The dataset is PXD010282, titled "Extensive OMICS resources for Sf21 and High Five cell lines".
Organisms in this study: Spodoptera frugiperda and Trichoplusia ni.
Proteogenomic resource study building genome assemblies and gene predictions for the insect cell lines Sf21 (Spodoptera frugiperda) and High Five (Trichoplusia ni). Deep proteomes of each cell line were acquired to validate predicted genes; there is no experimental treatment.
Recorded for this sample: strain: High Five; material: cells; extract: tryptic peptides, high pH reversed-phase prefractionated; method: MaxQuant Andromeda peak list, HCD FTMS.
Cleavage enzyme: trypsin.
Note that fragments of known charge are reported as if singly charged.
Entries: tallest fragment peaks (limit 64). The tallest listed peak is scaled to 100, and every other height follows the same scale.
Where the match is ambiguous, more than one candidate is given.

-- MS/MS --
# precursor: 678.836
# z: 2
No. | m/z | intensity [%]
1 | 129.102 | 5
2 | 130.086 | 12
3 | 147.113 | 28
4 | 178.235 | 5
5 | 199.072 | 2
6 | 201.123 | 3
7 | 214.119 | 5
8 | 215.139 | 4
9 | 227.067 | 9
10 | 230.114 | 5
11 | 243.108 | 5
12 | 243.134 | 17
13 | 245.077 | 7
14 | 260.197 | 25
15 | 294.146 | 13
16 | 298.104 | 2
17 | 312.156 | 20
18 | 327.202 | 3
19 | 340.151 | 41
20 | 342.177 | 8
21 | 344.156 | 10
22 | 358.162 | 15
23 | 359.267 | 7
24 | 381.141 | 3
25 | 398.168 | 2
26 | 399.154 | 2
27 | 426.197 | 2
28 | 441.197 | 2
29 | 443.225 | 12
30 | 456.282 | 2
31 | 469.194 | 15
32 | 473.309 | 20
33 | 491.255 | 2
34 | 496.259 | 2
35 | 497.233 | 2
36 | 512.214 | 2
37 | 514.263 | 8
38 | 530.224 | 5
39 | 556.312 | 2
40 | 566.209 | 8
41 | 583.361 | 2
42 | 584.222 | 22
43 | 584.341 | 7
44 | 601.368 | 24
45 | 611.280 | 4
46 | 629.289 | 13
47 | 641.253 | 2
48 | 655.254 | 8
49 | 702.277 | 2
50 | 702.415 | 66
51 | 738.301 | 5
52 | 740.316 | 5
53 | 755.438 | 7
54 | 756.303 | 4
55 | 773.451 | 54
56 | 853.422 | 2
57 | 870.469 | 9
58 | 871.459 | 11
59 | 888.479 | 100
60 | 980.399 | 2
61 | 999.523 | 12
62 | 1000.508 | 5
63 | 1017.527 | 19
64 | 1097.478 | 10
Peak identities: 147.113 [y1 +K]; 260.197 [y2 +I]; 359.267 [y3 +V]; 473.309 [y4 +N]; 601.368 [y5 +Q]; 702.415 [y6 +T]; 773.451 [y7 +A]; 888.479 [y8 +D]; 1017.527 [y9 +E]; 227.067 [b2 +(pyro)-QD]; 340.151 [b3 +L]; 469.194 [b4 +E]; 584.222 [b5 +D]; 655.254 [b6 +A]; 756.303 [b7 +T]; 1097.478 [b10 +QNV]; 129.102 [y1-18]; 130.086 [y1-17]; 456.282 [y4-17]; 584.341 [y5-17]; 755.438 [y7-18]; 870.469 [y8-18]; 871.459 [y8-17]; 566.209 [b5-18]; 738.301 [b7-18]; 980.399 [b9-18]; 199.072 [a2]; 312.156 [a3]; 441.197 [a4]; 214.119 [internal NV]; 215.139 [internal LE-28]; 230.114 [internal TQ]; 243.108 [internal QN]; 243.134 [internal LE]; 245.077 [internal ED]; 327.202 [internal NVI]; 342.177 [internal QNV]; 344.156 [internal TQN]; 358.162 [internal DLE]; 443.225 [internal TQNV]
Plausible peptides: {"(pyro)-QDLEDATQNVIK": 0.99}
Mods: cyclisation to pyroglutamate on the N-terminus; Share of listed intensity explained: 86%; Stretches of unproven order: Q1-D2